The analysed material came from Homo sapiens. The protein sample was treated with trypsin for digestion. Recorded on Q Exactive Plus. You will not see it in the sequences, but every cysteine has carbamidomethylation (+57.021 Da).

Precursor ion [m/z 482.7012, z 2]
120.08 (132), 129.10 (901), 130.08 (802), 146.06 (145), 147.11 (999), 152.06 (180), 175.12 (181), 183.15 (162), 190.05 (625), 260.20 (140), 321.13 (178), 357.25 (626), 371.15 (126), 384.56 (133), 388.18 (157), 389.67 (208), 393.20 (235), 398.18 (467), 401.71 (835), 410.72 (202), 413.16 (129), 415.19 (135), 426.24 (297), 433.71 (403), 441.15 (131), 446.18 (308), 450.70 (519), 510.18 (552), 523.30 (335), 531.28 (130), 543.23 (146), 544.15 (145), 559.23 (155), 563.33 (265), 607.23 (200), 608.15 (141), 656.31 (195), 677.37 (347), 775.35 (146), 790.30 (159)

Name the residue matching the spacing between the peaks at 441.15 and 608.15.
Difference 167.00, in line with serine (S) with phosphorylation (residue mass 167.00).

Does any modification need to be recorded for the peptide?
Yes. Present: acetylation on the N-terminus, oxidation on M1 and phosphorylation on S4.

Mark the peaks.
129.10 = y1-H2O+ | 130.08 = y1-NH3+ | 147.11 = y1+ | 190.05 = b1+ | 260.20 = y2+ | 357.25 = y3+ | 388.18 = y6++ | 413.16 = a3+ | 433.71 = precursor-H3PO4++ | 441.15 = b3+ | 450.70 = precursor-CH4SO++ | 510.18 = b4-H3PO4+ | 544.15 = b4-CH4SO+ | 563.33 = y5-H3PO4+ | 607.23 = b5-H3PO4+ | 608.15 = b4+ | 677.37 = y6-H3PO4+ | 775.35 = y6+

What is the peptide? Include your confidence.
(ac)-M(ox)NHS(ph)PLK
Assignment confidence: very strong, 99%
Also possible: none

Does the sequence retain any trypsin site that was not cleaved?
No, none.

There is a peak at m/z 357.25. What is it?
The m/z 357.25 peak is y3+, meaning the last 3 residues (PLK), charge 1+.